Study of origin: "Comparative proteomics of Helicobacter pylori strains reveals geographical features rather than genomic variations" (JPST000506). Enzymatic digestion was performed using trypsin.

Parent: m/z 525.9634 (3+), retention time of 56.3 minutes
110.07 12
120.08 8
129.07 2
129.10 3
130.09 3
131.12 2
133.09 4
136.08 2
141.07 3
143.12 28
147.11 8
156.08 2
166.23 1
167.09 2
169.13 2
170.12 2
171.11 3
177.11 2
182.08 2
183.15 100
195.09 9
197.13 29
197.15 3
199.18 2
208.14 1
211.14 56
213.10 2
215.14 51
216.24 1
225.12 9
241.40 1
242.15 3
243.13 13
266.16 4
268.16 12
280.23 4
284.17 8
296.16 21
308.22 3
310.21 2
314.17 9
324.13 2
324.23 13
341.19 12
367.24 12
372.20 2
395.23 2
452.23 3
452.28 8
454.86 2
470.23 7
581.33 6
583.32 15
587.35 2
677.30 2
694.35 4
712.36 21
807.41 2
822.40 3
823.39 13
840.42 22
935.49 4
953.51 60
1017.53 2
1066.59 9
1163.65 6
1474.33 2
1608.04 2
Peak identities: 147.11: y1 +K | 284.17: y2 +H | 341.19: y3 +G | 470.23: y4 +E | 583.32: y5 +L | 712.36: y6 +E | 840.42: y7 +Q | 953.51: y8 +L | 1066.59: y9 +I | 1163.65: y10 +P | 243.13: b2 +EL | 314.17: b3 +A | 129.10: y1-H2O | 130.09: y1-NH3 | 266.16: y2-H2O | 452.23: y4-H2O | 694.35: y6-H2O | 822.40: y7-H2O | 823.39: y7-NH3 | 935.49: y8-H2O | 225.12: b2-H2O | 296.16: b3-H2O | 395.23: b4-H2O | 215.14: a2 | 143.12: AV-CO internal | 167.09: GH-CO internal | 169.13: VP-CO internal | 171.11: AV internal | 183.15: PI-CO internal | 195.09: GH internal | 197.13: VP internal | 211.14: PI internal | 242.15: LQ internal | 268.16: AVP internal | 310.21: VPI internal | 324.13: EGH internal | 324.23: PIL internal | 452.28: PILQ internal | 581.33: PILQE internal | 110.07: immonium H
Likeliest peptide: ELAVPILQELEGHK [0.99]
Modifications: none | Elemental formula: C71H118N18O22 | Share of listed intensity explained: 89% | From protein: Glucose-6-phosphate isomerase (pgi, O25781) | Observed mass: 1574.868 Da | Order taken from the database: E1-L2